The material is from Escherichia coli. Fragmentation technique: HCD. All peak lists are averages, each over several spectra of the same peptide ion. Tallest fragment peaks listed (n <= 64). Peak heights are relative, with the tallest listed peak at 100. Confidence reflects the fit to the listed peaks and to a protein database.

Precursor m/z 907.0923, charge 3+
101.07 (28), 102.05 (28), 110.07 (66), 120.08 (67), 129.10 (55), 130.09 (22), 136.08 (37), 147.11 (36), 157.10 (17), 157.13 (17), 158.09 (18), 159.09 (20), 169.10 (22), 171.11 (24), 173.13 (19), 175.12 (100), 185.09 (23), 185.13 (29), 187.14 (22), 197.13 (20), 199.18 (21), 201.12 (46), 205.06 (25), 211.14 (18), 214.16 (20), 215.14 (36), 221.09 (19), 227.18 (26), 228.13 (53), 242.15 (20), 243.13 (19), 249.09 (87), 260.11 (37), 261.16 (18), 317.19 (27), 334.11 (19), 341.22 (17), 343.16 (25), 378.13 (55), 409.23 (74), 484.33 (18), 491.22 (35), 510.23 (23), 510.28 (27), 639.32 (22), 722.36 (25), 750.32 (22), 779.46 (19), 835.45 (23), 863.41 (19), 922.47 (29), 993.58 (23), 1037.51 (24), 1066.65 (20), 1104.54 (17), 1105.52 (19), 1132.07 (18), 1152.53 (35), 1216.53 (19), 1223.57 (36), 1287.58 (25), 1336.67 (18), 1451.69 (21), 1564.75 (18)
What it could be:
  M(ox)TEIMQLLN(deam)LDLADDSLM(ox)ETPHR - 99%
Chemical formula: C113H187N29O42S3 | Bonds covered: 11 of 22 | Organism: Escherichia coli
Peak annotations:
101.07,imm Q
102.05,imm E
110.07,imm H
158.09,y1-NH3
175.12,y1
185.09,b2-CH4SO
221.09,a2
249.09,b2
378.13,b3
409.23,y3
491.22,b4
510.28,y4
639.32,y5
722.36,y6-CH4SO
750.32,b6
835.45,y7-CH4SO
863.41,b7
922.47,y8-CH4SO
1037.51,y9-CH4SO
1152.53,y10-CH4SO
1216.53,y10
1223.57,y11-CH4SO
1287.58,y11
1451.69,y13-CH4SO
1564.75,y14-CH4SO